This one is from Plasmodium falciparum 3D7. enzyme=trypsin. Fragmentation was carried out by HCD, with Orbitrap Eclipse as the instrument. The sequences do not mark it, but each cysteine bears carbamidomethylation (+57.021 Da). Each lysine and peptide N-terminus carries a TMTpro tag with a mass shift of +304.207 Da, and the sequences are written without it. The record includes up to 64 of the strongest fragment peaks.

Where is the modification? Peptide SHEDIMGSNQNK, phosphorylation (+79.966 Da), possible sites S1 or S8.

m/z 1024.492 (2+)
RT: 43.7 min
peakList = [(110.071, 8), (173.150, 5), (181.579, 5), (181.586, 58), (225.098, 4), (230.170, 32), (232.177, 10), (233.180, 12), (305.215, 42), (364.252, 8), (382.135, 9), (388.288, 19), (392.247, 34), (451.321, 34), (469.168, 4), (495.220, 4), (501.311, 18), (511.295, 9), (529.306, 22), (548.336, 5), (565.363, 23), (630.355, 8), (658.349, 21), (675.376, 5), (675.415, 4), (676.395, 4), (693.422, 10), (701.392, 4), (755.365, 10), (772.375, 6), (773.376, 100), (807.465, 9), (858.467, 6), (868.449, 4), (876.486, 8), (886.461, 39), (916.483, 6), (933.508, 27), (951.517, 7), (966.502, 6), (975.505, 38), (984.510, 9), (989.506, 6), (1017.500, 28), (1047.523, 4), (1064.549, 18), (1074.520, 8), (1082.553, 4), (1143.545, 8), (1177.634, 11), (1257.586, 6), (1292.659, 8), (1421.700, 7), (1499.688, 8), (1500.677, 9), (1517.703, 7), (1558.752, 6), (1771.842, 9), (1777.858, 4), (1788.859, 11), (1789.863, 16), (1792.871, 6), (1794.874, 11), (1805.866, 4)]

For b1 at 392.247, b4 at 773.376 and b5 at 886.461, S8 gives a match and placement on S1 gives none. Assigned site S8: SHEDIMGS[Phospho]NQNK.

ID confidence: 99%
Fragment annotation:
  451.321 y1 +K
  565.363 y2 +N
  693.422 y3 +Q
  807.465 y4 +N
  392.247 b1 +S
  529.306 b2 +H
  658.349 b3 +E
  773.376 b4 +D
  886.461 b5 +I
  1017.500 b6 +M
  1074.520 b7 +G
  548.336 y2-17
  675.415 y3-18
  676.395 y3-17
  876.486 y5-98
  933.508 y6-98
  1064.549 y7-98
  1177.634 y8-98
  1292.659 y9-98
  1421.700 y10-98
  1558.752 y11-98
  511.295 b2-18
  755.365 b4-18
  868.449 b5-18
  1143.545 b8-98
  1257.586 b9-98
  1499.688 b11-98
  364.252 a1
  501.311 a2
  630.355 a3
  858.467 a5
  989.506 a6
  975.505 p-98^2
  382.135 HED internal
  495.220 HEDI internal
  110.071 immonium H
  305.215 cleaved tag